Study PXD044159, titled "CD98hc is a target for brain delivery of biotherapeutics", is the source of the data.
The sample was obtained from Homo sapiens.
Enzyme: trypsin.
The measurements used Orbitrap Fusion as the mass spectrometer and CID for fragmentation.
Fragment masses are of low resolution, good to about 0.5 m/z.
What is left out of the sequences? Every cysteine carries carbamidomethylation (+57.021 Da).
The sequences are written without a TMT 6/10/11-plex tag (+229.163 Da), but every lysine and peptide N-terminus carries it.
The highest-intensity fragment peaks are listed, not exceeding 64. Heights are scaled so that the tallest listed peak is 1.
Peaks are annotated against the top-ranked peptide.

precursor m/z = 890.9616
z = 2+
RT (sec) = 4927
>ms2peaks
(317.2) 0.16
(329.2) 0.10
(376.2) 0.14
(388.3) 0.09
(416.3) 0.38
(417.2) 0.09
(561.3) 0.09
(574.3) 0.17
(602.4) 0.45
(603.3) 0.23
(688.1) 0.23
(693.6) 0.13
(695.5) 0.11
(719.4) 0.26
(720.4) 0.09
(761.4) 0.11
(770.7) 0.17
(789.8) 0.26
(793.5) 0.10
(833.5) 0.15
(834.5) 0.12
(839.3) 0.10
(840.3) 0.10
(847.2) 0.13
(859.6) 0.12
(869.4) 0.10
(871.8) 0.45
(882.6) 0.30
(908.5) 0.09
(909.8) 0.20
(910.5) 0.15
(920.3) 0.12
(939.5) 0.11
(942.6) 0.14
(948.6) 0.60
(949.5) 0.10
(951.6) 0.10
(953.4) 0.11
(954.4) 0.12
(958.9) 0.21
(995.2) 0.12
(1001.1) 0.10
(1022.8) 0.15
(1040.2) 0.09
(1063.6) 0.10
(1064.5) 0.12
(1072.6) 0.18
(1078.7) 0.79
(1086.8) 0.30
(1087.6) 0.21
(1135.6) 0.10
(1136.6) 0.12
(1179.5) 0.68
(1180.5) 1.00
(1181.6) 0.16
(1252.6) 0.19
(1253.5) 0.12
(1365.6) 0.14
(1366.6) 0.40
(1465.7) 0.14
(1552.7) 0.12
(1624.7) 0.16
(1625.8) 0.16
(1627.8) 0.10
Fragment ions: {"317.2": "b1", "376.2": "y1", "388.3": "a2", "416.3": "b2", "417.2": "b2 M+1", "574.3": "a3", "602.4": "b3", "603.3": "b3 M+1", "839.3": "y5", "942.6": "b6", "953.4": "y6", "1064.5": "y7-H2O", "1179.5": "y8", "1365.6": "y9"}
Putative IDs: {"SVWPENTMCAK": "99%"}
PTMs: only the fixed ones | Monoisotopic mass: 1779.9054 Da | Mass error: +1.8 ppm | Matched intensity: 24% | Cleavages seen: 6 of 10 | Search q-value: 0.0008 | From protein: Protein 4.2 (EPB42, P16452) | Position in protein: 641-651 | Taxon: Homo sapiens | Residues whose order the peaks leave open: P4-E5, T7-A10